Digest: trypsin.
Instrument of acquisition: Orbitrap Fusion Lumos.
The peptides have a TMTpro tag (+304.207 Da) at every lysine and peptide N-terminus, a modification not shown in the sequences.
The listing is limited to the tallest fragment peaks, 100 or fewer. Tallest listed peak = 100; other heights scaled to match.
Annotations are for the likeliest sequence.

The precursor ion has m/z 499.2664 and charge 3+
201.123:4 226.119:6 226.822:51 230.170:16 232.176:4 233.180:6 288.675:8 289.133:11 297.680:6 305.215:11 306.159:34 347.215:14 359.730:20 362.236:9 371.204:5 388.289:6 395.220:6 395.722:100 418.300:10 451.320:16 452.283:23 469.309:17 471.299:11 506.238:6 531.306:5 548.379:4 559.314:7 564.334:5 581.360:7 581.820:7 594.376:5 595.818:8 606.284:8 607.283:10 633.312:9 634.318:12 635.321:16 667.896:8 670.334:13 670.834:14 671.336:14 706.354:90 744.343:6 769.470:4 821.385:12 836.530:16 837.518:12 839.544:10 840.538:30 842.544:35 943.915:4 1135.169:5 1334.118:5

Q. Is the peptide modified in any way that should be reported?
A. Yes. Mods: deamidation on N4.

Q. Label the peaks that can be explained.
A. y2 +MR = 306.159, y4 +AE = 506.238, y6 +SI = 706.354, y7 +N[Deamidated] = 821.385, b2^2 +DR = 288.675, b4^2 +VN[Deamidated] = 395.722, b8^2 = 595.818, y2-NH3 = 289.133, b2-NH3 = 559.314, internal RVN[Deamidated] = 371.204, intact tag = 305.215

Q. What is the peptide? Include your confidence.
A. {"DRVN[Deamidated]SIAEMR": "99%"}

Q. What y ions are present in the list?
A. y2, y4, y6 and y7.

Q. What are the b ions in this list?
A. b2, b4 and b8.

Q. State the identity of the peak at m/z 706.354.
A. m/z 706.354 is assigned as y6, that is, the last 6 residues (SIAEMR), charge 1+.

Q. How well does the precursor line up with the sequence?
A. The m/z calculates to 499.2668, so the error is -0.8 ppm.